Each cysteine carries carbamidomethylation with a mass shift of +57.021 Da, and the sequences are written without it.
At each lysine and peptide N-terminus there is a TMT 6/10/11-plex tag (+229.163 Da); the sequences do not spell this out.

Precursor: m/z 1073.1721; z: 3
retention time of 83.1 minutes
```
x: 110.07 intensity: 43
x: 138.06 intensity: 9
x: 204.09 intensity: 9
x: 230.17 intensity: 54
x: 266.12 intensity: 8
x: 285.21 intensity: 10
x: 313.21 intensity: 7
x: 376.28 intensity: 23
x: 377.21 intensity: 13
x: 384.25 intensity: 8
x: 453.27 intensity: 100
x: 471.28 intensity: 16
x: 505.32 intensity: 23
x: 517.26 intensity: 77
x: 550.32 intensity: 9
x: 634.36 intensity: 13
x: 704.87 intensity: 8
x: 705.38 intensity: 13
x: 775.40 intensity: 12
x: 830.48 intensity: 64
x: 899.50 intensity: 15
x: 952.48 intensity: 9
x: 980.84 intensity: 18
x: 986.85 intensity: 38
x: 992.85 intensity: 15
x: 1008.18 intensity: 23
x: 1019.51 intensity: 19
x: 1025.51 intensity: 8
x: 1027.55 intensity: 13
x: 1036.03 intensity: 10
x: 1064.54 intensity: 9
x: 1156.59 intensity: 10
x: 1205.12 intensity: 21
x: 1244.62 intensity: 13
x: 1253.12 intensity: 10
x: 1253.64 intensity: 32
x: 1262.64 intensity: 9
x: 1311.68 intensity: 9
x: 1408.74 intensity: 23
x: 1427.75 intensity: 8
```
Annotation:
m/z 110.07: immonium H
m/z 230.17: whole tag
m/z 266.12: int HQ
m/z 376.28: y1
m/z 377.21: b1
m/z 384.25: b2-CH4SO
m/z 505.32: y2
m/z 517.26: b3-H3PO4
m/z 634.36: y3
m/z 704.87: y10-H3PO4^2+
m/z 705.38: y10-H3PO4^2+ isotope
m/z 830.48: y5
m/z 899.50: y6-H3PO4
m/z 952.48: b8-H3PO4
m/z 1027.55: y7-H3PO4
m/z 1311.68: y9-H3PO4
m/z 1408.74: y10-H3PO4
Shortlist: {"M[Oxidation]AS[Phospho]PPPSGPPSAAHTPFHQS[Phospho]PVEEK": "strong"}
Elemental formula: C130[13C]8H213N33[15N]2O47P2S; Calculated monoisotopic mass: 3216.4758 Da; Bond coverage: 5 of 24; Organism: Mus musculus; Precursor neutral mass: 3216.494 Da; Order not shown by the fragments: A2-S20, P21-V22

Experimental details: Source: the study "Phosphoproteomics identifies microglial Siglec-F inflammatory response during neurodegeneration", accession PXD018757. The sample was taken from Mus musculus. The sample: method: TMT labelled, phosphopeptide enrichment, LC-MS/MS. The digest was prepared with trypsin. Fragmentation was done with HCD.